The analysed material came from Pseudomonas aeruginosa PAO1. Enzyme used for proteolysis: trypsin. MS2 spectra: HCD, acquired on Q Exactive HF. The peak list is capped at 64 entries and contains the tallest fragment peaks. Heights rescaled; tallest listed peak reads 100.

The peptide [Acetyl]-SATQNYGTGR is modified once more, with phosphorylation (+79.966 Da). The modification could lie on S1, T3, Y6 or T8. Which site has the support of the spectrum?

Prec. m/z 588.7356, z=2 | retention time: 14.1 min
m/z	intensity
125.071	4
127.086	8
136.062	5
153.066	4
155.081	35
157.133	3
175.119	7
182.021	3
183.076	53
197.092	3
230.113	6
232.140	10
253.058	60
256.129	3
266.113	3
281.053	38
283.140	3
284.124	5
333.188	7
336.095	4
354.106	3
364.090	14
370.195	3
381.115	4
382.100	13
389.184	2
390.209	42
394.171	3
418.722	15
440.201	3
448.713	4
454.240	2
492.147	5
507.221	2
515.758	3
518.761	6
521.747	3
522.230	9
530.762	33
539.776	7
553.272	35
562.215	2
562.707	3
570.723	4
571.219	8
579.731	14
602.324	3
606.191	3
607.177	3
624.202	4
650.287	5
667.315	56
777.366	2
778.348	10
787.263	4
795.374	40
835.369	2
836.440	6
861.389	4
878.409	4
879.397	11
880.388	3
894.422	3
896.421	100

b2 at 281.053, y8++ at 448.713 and y8 at 896.421 will fit S1 but will not fit T3. Supporting ion data: y6 at 667.315, y7 at 795.374 and y8 at 896.421. Fit: S1, not Y6. Compatible with y4 at 390.209, y6 at 667.315 and y8 at 896.421: S1. Not compatible: T8. The site is S1: [Acetyl]-S[Phospho]ATQNYGTGR.

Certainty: 0.99
Ions assigned: y1 (175.119), y2 (232.140), y3 (333.188), y4 (390.209), y5 (553.272), y6 (667.315), y7 (795.374), y8 (896.421), y8++ (448.713), b2 (281.053), b3 (382.100), b5 (624.202), b6 (787.263), y6-NH3 (650.287), y7-H2O (777.366), y7-NH3 (778.348), y7-H2O++ (389.184), y8-H2O (878.409), y8-NH3 (879.397), y8-NH3++ (440.201), b2-H3PO4 (183.076), b3-H3PO4 (284.124), b3-H2O (364.090), b4-H2O (492.147), b5-H2O (606.191), b5-NH3 (607.177), a1 (182.021), a2 (253.058), a3 (354.106), p-H2O++ (579.731), internal-TQ (230.113), internal-TQNY (507.221)